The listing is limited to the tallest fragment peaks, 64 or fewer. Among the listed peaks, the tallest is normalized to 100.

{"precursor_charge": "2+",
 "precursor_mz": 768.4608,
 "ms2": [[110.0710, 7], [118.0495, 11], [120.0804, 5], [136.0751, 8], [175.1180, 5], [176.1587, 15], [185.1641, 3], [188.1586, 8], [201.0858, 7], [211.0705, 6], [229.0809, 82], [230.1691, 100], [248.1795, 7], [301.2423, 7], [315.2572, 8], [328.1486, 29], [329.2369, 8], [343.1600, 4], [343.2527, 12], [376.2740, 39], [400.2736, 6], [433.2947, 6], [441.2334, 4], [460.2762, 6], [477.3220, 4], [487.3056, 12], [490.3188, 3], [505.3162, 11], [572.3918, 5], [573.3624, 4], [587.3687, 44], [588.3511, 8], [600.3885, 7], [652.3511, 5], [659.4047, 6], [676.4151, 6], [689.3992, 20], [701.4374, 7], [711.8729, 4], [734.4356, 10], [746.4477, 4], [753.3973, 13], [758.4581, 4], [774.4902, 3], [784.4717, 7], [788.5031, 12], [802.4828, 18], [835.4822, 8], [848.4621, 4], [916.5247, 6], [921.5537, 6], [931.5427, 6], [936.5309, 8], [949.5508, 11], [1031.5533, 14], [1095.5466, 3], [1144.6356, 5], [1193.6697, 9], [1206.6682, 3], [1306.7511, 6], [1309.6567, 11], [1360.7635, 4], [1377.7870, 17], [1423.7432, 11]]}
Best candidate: [+229.1629]-LGSLTTFPNK[+229.1629] (confidence 50%); or [+229.1629]-IGSLTTFPNK[+229.1629] (confidence 50%)
Leucine and isoleucine cannot be told apart here.
Measured neutral mass: 1534.907 Da
Assigned peaks, taking the likeliest candidate:
230.1691 cleaved tag
587.3687 y3
376.2740 y1
802.4828 b6
487.3056 b3
343.2527 b1
949.5508 b7
734.4356 y4
1193.6697 y9
315.2572 a1
936.5309 y6
835.4822 y5
701.4374 b5
784.4717 b6-H2O
600.3885 b4
931.5427 b7-H2O
921.5537 a7
400.2736 b2
572.3918 a4
120.0804 Imm-F
774.4902 a6
490.3188 y2

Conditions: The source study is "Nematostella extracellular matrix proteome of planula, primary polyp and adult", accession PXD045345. Species sampled: Nematostella vectensis. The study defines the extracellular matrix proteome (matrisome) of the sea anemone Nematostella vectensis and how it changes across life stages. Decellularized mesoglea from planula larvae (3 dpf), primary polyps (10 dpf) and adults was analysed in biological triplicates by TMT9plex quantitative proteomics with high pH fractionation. Conditions of this sample: material: decellularized mesoglea (extracellular matrix). The enzyme used for digestion was trypsin. The data come from Q Exactive.